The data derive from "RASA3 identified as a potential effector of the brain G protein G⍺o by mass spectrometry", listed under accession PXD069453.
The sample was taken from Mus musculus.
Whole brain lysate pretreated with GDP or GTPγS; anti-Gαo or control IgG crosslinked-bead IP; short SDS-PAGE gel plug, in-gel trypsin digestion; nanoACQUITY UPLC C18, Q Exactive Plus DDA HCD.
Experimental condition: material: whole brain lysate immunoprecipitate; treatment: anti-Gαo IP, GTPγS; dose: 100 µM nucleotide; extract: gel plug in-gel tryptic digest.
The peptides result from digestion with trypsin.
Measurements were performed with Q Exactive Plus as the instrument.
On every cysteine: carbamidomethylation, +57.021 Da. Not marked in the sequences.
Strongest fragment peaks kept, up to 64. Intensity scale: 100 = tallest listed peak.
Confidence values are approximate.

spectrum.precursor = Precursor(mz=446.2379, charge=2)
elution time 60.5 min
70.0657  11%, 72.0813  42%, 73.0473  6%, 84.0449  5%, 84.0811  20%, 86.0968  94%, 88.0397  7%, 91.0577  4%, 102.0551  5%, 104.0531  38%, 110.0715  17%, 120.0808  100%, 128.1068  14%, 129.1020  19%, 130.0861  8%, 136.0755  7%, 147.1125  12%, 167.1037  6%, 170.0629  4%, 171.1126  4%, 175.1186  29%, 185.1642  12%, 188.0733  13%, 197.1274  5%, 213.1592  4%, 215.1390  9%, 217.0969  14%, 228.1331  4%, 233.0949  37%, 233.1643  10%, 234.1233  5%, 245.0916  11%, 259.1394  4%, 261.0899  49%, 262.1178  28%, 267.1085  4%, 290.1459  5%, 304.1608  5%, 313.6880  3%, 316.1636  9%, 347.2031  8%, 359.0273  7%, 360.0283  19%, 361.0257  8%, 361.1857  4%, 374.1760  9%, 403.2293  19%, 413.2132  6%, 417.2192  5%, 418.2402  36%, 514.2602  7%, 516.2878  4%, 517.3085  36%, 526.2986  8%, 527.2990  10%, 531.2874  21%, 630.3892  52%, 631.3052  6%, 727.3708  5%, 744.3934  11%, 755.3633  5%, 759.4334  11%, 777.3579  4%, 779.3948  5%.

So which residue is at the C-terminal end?
R (arginine).

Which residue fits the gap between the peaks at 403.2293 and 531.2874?
Taking the difference yields 128.0581, in agreement with glutamine (Q), residue mass 128.0586.

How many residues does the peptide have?
It has 7 residues.

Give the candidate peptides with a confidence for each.
FNVQVER
Conf.: 0.99

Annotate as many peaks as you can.
immonium V (72.0813), immonium E-H2O (84.0449), immonium E (102.0551), immonium F (120.0808), y1 (175.1186), a2 (234.1233), b2-NH3 (245.0916), b2 (262.1178), y2 (304.1608), b3 (361.1857), y3 (403.2293), y4-NH3 (514.2602), y4 (531.2874), y6-NH3 (727.3708), y6 (744.3934)

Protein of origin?
Sodium/potassium/calcium exchanger 2 (Slc24a2, Q8BUN9), residues 283 to 289.